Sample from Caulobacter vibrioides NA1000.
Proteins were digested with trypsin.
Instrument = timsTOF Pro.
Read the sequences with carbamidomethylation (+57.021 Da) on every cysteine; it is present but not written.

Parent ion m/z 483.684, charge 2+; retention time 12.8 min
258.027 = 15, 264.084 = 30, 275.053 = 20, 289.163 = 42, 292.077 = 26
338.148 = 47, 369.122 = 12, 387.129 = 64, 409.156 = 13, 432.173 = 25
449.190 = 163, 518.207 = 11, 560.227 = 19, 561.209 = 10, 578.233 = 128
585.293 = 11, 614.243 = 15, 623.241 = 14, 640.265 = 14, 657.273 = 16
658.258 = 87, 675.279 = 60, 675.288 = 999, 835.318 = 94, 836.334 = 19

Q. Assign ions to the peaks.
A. 289.163 y3 +GGR, 449.190 y4 +C, 578.233 y5 +E, 675.288 y6 +P, 338.148 y6^2, 835.318 y7 +C, 292.077 b2 +MC, 432.173 y4-17, 560.227 y5-18, 561.209 y5-17, 657.273 y6-18, 658.258 y6-17, 409.156 y7-18^2, 264.084 a2

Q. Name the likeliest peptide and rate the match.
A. {"MCPECGGR": "confident"}

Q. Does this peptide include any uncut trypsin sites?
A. None were missed.